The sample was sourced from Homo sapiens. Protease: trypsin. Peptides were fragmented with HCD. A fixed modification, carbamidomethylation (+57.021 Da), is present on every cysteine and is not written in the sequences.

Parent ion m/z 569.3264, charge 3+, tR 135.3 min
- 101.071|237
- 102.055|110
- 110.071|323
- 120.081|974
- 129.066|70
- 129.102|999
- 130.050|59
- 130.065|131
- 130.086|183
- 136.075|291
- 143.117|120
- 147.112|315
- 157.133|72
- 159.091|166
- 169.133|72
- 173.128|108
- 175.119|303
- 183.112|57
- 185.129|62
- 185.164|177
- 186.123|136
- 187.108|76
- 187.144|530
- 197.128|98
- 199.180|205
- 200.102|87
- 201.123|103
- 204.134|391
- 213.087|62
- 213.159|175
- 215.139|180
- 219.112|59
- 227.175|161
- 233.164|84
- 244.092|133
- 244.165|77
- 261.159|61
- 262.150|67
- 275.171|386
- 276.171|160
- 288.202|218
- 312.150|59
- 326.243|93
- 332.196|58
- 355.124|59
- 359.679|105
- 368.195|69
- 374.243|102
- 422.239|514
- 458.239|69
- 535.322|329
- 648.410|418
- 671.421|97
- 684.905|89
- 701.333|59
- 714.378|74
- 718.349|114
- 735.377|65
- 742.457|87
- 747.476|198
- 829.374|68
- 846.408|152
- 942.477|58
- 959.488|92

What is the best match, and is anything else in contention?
{"FKAQQDQLVLIFAGK": 0.99}

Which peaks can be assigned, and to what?
129.102 y1-H2O | 120.081 imm. F | 422.239 y4 | 648.410 y6 | 204.134 y2 | 275.171 y3 | 535.322 y5 | 147.112 y1 | 101.071 imm. Q | 199.180 int LI-CO | 747.476 y7 | 130.086 y1-NH3 | 185.164 int LV-CO | 213.159 int LV | 227.175 int LI | 276.171 b2 | 846.408 b7 | 186.123 y2-H2O | 244.092 int QD | 718.349 b6 | 359.679 b6++ | 374.243 y7++ | 326.243 int LVL | 959.488 b8 | 200.102 int AQ | 233.164 int IF-CO | 187.108 y2-NH3 | 129.066 int AG | 458.239 b4-NH3 | 261.159 int IF | 219.112 int FA | 332.196 int IFA

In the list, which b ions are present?
b2, b6, b7 and b8.